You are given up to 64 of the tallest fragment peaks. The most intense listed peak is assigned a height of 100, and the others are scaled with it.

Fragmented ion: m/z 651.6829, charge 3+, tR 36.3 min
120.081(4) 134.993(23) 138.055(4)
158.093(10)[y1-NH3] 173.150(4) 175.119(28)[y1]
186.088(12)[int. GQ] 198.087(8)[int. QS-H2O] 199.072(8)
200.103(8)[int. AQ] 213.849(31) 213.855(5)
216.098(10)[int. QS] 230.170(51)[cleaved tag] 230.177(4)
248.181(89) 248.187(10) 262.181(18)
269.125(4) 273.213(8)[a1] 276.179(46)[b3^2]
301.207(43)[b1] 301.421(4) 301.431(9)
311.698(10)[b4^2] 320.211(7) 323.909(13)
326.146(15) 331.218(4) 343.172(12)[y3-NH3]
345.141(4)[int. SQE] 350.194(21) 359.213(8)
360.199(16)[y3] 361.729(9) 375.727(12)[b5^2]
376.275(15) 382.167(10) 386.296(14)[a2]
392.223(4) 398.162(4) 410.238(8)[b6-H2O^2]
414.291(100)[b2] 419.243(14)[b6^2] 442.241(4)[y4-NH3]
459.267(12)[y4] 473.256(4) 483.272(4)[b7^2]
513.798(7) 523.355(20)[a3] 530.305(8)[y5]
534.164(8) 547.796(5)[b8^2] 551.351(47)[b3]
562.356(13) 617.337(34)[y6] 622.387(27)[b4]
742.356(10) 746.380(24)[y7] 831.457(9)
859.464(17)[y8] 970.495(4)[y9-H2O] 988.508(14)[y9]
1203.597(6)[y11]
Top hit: (+229.16)-ALHAQSQELESAVGQR (secure)
Modifications: a TMT 6/10/11-plex tag on the N-terminus; Precursor error: -0.5 ppm; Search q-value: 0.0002; Protein: HAUS augmin-like complex subunit 5 (Haus5, Q9D786); Location: 357-372; Species: Mus musculus; Residues the ladder does not order: G14-Q15

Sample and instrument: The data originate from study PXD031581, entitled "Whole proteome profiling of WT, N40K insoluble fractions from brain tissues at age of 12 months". The sample was sourced from Mus musculus. Sample details: run type: fraction series; material: hippocampus; time: 12 months of age; extract: RIPA-insoluble fraction (8 M urea, 2% SDS); tmt mix: wild type and N40K transgenic; fraction: 35. enzyme=trypsin. Fragmentation: HCD; instrument: Q Exactive HF.